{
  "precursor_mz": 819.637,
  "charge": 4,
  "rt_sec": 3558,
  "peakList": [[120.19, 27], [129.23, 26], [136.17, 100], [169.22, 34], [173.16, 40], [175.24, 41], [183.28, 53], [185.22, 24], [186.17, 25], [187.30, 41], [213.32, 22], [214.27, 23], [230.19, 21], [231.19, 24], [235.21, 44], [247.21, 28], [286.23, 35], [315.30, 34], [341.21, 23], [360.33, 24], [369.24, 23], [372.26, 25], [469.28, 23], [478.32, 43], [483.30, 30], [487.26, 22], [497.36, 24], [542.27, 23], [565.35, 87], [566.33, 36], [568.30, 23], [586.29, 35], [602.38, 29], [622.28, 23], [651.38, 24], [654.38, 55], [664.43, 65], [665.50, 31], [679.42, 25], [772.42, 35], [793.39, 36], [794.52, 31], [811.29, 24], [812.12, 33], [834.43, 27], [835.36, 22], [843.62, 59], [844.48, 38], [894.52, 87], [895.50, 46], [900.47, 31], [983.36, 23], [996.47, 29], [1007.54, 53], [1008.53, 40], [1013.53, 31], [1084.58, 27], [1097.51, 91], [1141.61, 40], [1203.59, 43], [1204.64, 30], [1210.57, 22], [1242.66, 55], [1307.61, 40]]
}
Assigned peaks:
mz,ion
175.24,y_1+ +R
478.32,y_4+ +GFV
565.35,y_5+ +S
664.43,y_6+ +V
793.39,y_7+ +E
894.52,y_8+ +T
1007.54,y_9+ +I
1203.59,y_11+ +PV
602.38,y_11++
843.62,y_15++
996.47,y_17++ +W[Trp->Kynurenin]D
173.16,b_2+ +GD
230.19,b_3+ +G
487.26,b_5+ +EQ
586.29,b_6+ +V
900.47,b_10+
834.43,y_15-H2O++
341.21,b_4-H2O+
469.28,b_5-H2O+
568.30,b_6-H2O+
983.36,b_11-H2O+
120.19,imm(F)
566.33,y_5+ 13C
665.50,y_6+ 13C
895.50,y_8+ 13C
1008.53,y_9+ 13C
1204.64,y_11+ 13C
Proposed sequence: GDGEQVAGGETVANW[Trp->Kynurenin]DPHTM[Oxidation]PVITEVSGFVR (prob. 0.80)
Neutral mass: 3274.519 Da

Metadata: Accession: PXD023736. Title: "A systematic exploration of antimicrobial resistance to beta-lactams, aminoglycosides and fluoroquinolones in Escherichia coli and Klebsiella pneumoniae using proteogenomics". The sample is from Escherichia coli. Sample details: material: cell pellet; medium: Mueller-Hinton II broth; time: overnight culture. Proteins were digested with trypsin. How were the spectra acquired? On Orbitrap Fusion Lumos, using HCD. Fragment m/z values are accurate only to about 0.5.